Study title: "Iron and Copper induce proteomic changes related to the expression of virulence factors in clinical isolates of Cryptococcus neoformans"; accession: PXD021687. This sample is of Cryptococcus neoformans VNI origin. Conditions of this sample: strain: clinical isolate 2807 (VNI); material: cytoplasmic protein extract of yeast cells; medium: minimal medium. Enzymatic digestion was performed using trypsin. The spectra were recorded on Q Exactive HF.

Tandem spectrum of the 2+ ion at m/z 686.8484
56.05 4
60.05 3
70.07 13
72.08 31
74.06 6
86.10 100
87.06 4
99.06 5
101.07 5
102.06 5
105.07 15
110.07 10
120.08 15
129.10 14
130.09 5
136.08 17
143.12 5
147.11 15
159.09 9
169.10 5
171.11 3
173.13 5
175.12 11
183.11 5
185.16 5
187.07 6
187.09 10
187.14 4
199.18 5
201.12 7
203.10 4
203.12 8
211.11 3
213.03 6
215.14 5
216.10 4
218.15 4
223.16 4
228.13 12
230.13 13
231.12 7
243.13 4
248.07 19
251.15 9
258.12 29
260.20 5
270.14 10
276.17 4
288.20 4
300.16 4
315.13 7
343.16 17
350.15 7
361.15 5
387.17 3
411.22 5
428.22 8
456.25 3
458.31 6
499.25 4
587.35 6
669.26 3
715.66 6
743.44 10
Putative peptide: AWENEGVEGILR
Chance of being right: 0.99
Modified residues: none; Theoretical neutral mass: 1371.6783 Da; Precursor error: +2.9 ppm; Intensity explained: 43%; Bond coverage: 7 of 11; Protein: Proteasome subunit alpha type (CNAG_04071, J9VJH4); Location: 239-250; Species: Cryptococcus neoformans
Assigned peaks:
imm. V: 72.08
imm. L/I: 86.10
imm. N: 87.06
imm. E: 102.06
imm. W: 159.09
y1: 175.12
a2: 230.13
b2: 258.12
y2: 288.20
int. EGI: 300.16
int. GVEG: 343.16
b3: 387.17
y4: 458.31
y5: 587.35
b6-H2O: 669.26
y7: 743.44